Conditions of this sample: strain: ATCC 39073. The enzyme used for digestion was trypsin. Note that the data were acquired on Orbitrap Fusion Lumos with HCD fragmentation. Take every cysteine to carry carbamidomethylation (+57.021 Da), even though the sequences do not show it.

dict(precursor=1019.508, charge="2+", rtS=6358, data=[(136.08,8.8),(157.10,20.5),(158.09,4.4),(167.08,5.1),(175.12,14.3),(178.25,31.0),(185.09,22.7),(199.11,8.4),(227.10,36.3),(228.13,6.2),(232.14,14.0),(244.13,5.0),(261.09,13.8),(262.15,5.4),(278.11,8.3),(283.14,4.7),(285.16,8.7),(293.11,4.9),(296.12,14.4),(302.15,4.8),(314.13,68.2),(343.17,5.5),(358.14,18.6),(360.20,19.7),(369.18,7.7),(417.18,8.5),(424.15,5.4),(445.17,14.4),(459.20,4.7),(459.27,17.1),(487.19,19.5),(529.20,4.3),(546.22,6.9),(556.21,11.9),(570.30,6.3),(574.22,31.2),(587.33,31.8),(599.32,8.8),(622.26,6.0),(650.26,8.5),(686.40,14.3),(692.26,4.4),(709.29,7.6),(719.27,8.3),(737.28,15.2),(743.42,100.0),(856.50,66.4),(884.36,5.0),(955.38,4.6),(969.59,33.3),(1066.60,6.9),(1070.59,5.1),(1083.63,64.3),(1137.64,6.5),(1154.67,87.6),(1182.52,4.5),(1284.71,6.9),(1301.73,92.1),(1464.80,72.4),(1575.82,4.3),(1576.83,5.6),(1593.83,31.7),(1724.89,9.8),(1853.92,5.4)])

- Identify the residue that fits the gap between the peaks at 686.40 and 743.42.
  The interval measures 57.02 and matches glycine (G), residue mass 57.02.

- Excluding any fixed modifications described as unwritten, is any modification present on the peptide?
  Nope.

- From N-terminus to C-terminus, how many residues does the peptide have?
  Number of residues: 18.

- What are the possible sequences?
  SPEMEYFANLIGVQVQGR (99%)

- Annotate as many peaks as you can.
  136.08 Y immonium
157.10 a2
158.09 y1-NH3
167.08 b2-H2O
175.12 y1
185.09 b2
199.11 int(PE-CO)
227.10 int(PE)
228.13 int(NL)
232.14 y2
261.09 int(EM)
285.16 int(GVQ)
293.11 int(EY)
296.12 b3-H2O
314.13 b3
343.17 y3-NH3
358.14 int(PEM)
360.20 y3
417.18 a4
424.15 int(MEY)
445.17 b4
459.27 y4
487.19 int(PEME)
546.22 a5
556.21 b5-H2O
570.30 y5-NH3
574.22 b5
587.33 y5
686.40 y6
719.27 b6-H2O
737.28 b6
743.42 y7
856.50 y8
884.36 b7
955.38 b8
969.59 y9
1066.60 y10-NH3
1083.63 y10
1137.64 y11-NH3
1154.67 y11
1182.52 b10
1284.71 y12-NH3
1301.73 y12
1464.80 y13
1575.82 y14-H2O
1576.83 y14-NH3
1593.83 y14
1724.89 y15
1853.92 y16

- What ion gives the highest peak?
  Assignment for m/z 743.42: y7, i.e. the last 7 residues (GVQVQGR), charge 1+.

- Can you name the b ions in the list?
  b2, b3, b4, b5, b6, b7, b8 and b10.